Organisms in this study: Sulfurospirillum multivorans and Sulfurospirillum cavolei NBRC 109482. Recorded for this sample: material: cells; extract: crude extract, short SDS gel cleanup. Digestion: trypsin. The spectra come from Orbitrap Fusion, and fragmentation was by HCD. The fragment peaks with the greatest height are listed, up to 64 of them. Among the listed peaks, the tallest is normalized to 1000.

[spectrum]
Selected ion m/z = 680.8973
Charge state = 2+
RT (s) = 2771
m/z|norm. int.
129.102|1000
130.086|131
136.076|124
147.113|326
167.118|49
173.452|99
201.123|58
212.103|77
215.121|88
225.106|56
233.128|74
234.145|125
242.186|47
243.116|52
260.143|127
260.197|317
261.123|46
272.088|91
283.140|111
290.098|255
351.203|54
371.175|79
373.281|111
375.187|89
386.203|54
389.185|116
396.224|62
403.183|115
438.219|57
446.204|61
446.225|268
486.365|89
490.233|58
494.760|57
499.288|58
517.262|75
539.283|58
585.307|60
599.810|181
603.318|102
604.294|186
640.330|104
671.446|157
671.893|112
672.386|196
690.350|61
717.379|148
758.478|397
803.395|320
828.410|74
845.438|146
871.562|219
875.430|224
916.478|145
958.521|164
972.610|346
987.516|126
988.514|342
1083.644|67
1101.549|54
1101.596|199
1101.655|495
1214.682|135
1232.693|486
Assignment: KMETLSGQLLLK (very strong)
Molecular formula: C60H109N15O18S | Monoisotopic mass: 1359.7796 Da | Bond coverage: 10 of 11 | Protein match: Methyl-accepting chemotaxis protein (SMUL_0810, A0AA86DXJ5) | Protein positions: 84-95 | Protein's organism: Sulfurospirillum multivorans | Order taken from the database: G7-Q8
Annotation: 129.10 -> y1-H2O; 1101.66 -> y10; 1232.69 -> y11; 758.48 -> y7; 972.61 -> y9; 988.51 -> b9; 147.11 -> y1; 260.20 -> y2; 875.43 -> b8; 871.56 -> y8; 1101.60 -> b10; 672.39 -> prec-NH3²⁺; 671.45 -> y6; 1214.68 -> b11; 130.09 -> y1-NH3; 260.14 -> b2; 389.19 -> b3; 671.89 -> prec-H2O²⁺; 373.28 -> y3; 603.32 -> b5; 486.37 -> y4; 371.18 -> b3-H2O; 1083.64 -> y10-H2O; 690.35 -> b6; 585.31 -> b5-H2O; 201.12 -> int LS; 490.23 -> b4; 494.76 -> b9²⁺; 438.22 -> b8²⁺; 386.20 -> int LSGQ; 243.12 -> b2-NH3; 242.19 -> y2-H2O
Apparently also in the isolation window: SSDILQISAPDSK (2+), giving 234.15 -> y2; 290.10 -> b3; 403.18 -> b4; 446.23 -> y4; 517.26 -> y5; 604.29 -> y6; 717.38 -> y7; 845.44 -> y8; 958.52 -> y9